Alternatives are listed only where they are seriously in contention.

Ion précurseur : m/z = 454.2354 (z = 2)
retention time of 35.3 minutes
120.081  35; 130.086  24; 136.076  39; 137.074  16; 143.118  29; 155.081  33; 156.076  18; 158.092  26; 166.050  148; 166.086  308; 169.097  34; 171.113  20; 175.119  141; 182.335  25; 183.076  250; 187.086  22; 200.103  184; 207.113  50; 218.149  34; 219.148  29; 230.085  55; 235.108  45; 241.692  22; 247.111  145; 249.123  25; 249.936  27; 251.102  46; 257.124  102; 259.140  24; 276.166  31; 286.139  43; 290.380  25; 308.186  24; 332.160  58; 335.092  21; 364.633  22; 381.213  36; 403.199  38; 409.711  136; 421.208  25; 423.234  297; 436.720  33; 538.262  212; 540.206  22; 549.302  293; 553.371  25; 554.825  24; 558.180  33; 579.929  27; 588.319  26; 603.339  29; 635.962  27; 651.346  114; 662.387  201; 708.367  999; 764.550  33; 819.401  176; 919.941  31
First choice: AQGLDFTR
Conf.: confident, 99%
Not ruled out: -
Mods: none
Formula: C39H62N12O13
Theoretical neutral mass: 906.4559 Da
Precursor error: +0.3 ppm
Explained intensity: 57%
Bond coverage: 6 of 7
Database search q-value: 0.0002
Observed mass: 906.456 Da
Explained peaks: imm(F) = 120.081 | int(GL-28) = 143.118 | y(1)-17 = 158.092 | int(GL) = 171.113 | y(1) = 175.119 | b(2)-17 = 183.076 | b(2) = 200.103 | int(FT) = 249.123 | b(3) = 257.124 | y(2)-17 = 259.140 | y(2) = 276.166 | int(GLD) = 286.139 | y(7)-18^2+ = 409.711 | y(3) = 423.234 | y(4) = 538.262 | y(5) = 651.346 | y(6) = 708.367 | y(7)-17 = 819.401

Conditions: Material from Candidatus Thiodictyon syntrophicum str. Cad16 was analysed. Sample conditions: strain: Cad16T; genome: GCA_002813775.1; material: cells from in situ dialysis bag culture; medium: autotrophic Pfennig's medium II; setting: Lake Cadagno chemocline, in situ. Digested with trypsin. Run on Q Exactive, fragmented with HCD.